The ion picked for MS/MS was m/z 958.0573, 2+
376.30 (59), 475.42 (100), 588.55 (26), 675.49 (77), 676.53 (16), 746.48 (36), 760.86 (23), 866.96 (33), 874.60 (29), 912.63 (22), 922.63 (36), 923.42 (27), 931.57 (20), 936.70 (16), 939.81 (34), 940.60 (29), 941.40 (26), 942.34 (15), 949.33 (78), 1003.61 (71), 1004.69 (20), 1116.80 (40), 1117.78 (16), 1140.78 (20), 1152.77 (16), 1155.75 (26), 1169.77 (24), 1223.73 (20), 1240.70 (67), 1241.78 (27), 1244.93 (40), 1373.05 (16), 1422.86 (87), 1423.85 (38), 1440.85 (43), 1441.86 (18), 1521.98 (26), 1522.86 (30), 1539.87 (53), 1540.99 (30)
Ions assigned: y1 at 376.30; y2 at 475.42; y3 at 588.55; y4 at 675.49; y4 isotope at 676.53; y5 at 746.48; y6 at 874.60; b8 at 912.63; p-H2O²⁺ at 949.33; y7 at 1003.61; y7 isotope at 1004.69; y8 at 1116.80; y8 isotope at 1117.78; b10 at 1169.77; b11-NH3 at 1223.73; b11 at 1240.70; b11 isotope at 1241.78; y9 at 1244.93; b13-H2O at 1422.86; b13-H2O isotope at 1423.85; b13 at 1440.85; b13 isotope at 1441.86; b14-H2O at 1521.98; b14-NH3 at 1522.86; b14 at 1539.87; b14 isotope at 1540.99
Proposed sequence: ITNLTQQLEQASIVK(tmt) - 0.99
Calculated mass: 1914.0989 Da
Precursor error: +0.6 ppm
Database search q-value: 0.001
Protein: Desmoplakin (DSP, P15924)
Location: 1612-1626
Taxon: Homo sapiens
Order not shown by the fragments: I1-Q6

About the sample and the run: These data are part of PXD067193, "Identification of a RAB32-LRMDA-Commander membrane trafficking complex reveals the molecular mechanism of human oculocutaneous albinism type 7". This sample is of Homo sapiens origin. Conditions of this sample: material: GFP-trap pulldown from cultured cells; treatment: GFP-trap pull-down; method: TMT 10plex, high-pH fractionated, SPS-MS3, Proteome Discoverer result file. Proteins were proteolysed with trypsin. Precursors were fragmented using CID. MS2 resolution: low (0.5 m/z tolerance).